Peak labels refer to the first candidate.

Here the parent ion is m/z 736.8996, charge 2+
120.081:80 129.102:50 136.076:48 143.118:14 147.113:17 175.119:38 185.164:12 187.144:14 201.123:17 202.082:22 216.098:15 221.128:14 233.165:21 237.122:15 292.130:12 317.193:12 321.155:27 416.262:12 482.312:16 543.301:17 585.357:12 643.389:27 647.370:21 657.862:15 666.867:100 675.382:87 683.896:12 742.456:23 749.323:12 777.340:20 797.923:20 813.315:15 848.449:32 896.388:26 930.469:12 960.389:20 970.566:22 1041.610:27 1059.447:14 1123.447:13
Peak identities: y1 175.119; y6 643.389; y10 1041.610; y7 742.456; y9 970.566; y11++ 585.357; y3 317.193; y4 416.262
Leading candidate: [Acetyl]-M[Oxidation]NKADLVNLVAAR
Conf.: 99%
Lower-ranked matches: none
PTMs: acetylation on the N-terminus and oxidation on M1; Calculated mass: 1471.7817 Da; Error: +2.0 ppm; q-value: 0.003; Observed mass: 1471.785 Da

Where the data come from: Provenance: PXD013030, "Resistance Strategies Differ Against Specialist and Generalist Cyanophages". Recorded for this sample: organism: Synechococcus; treatment: cyanophage infection. The enzyme used for digestion was trypsin. The measurements used Q Exactive as the mass spectrometer and HCD for fragmentation.